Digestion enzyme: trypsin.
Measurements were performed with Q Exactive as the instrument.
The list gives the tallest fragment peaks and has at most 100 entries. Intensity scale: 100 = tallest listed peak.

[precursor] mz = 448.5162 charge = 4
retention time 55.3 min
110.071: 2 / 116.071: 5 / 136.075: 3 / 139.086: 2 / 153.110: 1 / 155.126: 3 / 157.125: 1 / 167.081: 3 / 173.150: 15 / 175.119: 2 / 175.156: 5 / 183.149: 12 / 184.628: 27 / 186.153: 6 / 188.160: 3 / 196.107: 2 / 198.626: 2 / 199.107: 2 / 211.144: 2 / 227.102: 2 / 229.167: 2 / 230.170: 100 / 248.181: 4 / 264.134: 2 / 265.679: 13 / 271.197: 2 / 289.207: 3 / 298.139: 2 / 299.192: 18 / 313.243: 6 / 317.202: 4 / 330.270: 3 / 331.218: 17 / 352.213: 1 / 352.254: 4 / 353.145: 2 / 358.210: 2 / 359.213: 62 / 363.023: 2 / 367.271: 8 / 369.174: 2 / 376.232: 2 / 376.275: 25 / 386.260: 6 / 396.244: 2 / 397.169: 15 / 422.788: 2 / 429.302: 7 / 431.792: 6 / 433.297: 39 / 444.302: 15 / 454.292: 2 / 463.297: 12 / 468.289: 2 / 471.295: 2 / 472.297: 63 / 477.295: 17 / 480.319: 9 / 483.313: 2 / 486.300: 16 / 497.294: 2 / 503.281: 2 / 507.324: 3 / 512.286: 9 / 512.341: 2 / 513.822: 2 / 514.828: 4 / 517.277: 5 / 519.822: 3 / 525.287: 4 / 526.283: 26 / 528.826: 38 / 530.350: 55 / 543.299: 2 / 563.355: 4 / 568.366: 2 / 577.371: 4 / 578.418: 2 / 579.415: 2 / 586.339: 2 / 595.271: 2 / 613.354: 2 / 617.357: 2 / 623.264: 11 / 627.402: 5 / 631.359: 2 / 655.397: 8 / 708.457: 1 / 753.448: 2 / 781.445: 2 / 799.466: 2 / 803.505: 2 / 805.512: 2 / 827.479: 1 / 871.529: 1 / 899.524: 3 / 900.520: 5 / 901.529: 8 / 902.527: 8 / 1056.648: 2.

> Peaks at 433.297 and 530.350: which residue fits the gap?
Observed 97.053, residue mass 97.053, matched to proline (P).

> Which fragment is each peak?
376.275 [y1] | 433.297 [y2] | 530.350 [y3] | 265.679 [y3 2+] | 397.169 [b1] | 623.264 [b3] | 526.283 [b5 2+] | 512.341 [y3-H2O] | 396.244 [b2-H3PO4] | 525.287 [b3-H3PO4] | 477.295 [b5-H3PO4 2+] | 517.277 [b5-H2O 2+] | 369.174 [a1] | 595.271 [a3] | 298.139 [internal PEA] | 655.397 [internal PEAK(+229.16)] | 230.170 [whole tag]

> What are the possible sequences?
(+229.16)-S(+79.97)PEAK(+229.16)PLPGK(+229.16)
Confidence: 99%

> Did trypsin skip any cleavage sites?
No, none.

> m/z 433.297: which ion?
mz=433.297; ion=y2; description=the last 2 residues (GK), charge 1+